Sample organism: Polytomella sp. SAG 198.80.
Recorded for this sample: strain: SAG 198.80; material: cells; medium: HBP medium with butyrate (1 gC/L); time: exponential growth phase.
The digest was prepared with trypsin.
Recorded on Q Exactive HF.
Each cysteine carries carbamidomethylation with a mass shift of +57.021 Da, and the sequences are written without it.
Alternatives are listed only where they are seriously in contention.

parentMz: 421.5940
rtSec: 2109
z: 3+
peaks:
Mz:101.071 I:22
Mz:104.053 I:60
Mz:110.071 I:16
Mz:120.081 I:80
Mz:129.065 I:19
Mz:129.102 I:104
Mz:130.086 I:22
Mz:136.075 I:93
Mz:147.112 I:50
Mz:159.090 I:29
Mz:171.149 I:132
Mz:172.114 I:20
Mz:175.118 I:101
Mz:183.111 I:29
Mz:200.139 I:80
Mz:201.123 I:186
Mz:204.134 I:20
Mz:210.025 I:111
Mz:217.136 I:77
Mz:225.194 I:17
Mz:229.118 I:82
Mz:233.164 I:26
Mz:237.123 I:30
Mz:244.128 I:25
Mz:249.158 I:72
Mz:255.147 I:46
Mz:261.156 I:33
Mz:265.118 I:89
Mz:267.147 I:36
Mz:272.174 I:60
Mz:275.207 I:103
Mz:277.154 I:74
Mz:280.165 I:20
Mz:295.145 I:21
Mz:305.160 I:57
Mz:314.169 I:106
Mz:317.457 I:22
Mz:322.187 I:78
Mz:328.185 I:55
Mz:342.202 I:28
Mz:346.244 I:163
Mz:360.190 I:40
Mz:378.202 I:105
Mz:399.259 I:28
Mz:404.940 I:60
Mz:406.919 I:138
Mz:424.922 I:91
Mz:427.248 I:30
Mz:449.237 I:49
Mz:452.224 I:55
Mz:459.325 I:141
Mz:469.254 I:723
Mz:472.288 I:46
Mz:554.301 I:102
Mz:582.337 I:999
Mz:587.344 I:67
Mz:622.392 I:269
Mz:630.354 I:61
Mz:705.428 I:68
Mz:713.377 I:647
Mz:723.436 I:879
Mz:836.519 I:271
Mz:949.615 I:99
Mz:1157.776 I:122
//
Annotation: y(1) = 147.112 | y(2) = 275.207 | y(3) = 346.244 | y(4) = 459.325 | y(5) = 622.392 | y(6) = 723.436 | y(7) = 836.519 | b(3) = 314.169 | b(4) = 427.248 | y(1)-H2O = 129.102 | y(1)-NH3 = 130.086 | y(6)-H2O = 705.428 | a(2) = 171.149 | a(4) = 399.259 | int VDL = 328.185 | int DLI = 342.202 | int ITY-H2O = 360.190 | int ITY = 378.202 | int TYIA = 449.237 | imm. Y = 136.075
Potential peptides:
1. VVDLITYIAKK [very strong]
Backbone bonds with an ion: 8 of 10
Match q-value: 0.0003
From protein: Glyceraldehyde-3-phosphate dehydrogenase (PPAR00522_LOCUS9515, A0A7S0UZL8)
Location: 352-362
Observed mass: 1261.760 Da
Residues whose order the peaks leave open: V1-D3